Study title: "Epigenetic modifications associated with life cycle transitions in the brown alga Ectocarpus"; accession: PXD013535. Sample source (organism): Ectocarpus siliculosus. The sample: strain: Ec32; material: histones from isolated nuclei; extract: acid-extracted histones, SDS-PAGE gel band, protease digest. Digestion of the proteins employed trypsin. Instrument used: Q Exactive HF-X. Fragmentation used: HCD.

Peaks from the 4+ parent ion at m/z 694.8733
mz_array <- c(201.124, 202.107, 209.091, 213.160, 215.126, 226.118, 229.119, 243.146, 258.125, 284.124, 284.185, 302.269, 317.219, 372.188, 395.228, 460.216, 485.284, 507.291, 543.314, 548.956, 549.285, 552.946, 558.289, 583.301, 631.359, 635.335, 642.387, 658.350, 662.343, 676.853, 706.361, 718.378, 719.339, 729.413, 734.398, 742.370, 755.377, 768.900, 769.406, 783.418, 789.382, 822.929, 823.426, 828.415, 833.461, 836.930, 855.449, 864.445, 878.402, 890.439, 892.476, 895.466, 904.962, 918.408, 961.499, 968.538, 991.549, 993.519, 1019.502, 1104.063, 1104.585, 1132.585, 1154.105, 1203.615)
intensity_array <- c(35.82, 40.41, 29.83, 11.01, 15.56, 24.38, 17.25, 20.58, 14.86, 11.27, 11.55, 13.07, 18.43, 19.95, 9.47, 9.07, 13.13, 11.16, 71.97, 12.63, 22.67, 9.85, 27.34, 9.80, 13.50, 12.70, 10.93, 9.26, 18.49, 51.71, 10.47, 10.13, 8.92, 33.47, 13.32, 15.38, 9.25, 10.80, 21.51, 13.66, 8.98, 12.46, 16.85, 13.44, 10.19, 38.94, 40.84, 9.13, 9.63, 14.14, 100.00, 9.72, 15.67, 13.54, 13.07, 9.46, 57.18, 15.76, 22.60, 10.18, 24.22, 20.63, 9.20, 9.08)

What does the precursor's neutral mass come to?
From (m/z − 1.00728) × 4 we get 2775.464 Da.

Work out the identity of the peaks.
| m/z | ion |
|---|---|
| 317.219 | y3 +GLK |
| 543.314 | y5 +PE |
| 642.387 | y6 +V |
| 729.413 | y7 +S |
| 892.476 | y8 +Y |
| 991.549 | y9 +V |
| 904.962 | y16 2+ |
| 961.499 | y17 2+ +L |
| 1104.063 | y20 2+ +GDL |
| 769.406 | y21 3+ +V |
| 243.146 | b2 +NK |
| 372.188 | b3 +E |
| 742.370 | b7 |
| 855.449 | b8 +L |
| 968.538 | b9 +L |
| 836.930 | b15 2+ |
| 558.289 | b15 3+ |
| 226.118 | b2-NH3 |
| 658.350 | b12-H2O 2+ |
| 828.415 | b15-NH3 2+ |
| 201.124 | int(EV-CO) |
| 213.160 | int(LV) |
| 229.119 | int(EV) |
| 284.124 | int(PEG) |

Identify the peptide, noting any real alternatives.
* NKEVVGDLLVHEVCHIVYSVPEGLK (99%)